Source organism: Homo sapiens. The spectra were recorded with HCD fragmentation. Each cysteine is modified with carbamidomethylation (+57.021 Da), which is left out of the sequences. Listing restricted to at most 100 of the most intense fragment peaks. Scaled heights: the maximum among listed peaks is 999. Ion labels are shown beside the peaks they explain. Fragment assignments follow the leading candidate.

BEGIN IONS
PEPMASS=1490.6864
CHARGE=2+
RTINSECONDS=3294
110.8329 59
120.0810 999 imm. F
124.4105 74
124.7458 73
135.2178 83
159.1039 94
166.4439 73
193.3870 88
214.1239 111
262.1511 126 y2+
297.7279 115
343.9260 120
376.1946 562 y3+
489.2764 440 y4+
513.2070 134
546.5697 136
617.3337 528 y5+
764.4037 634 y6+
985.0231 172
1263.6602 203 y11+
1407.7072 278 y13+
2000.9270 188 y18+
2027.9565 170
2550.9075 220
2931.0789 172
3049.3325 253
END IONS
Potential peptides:
1. FTSGFNAAALDYEADGSTNNGIFQINSR (90%)
Bonds covered: 8 of 27 | Protein match: Sperm acrosome membrane-associated protein 3 (SPACA3, Q8IXA5) | Protein's organism: Homo sapiens | Residues whose order the peaks leave open: F1-L10, D11-D15, G16-S17, T18-I22, S27-R28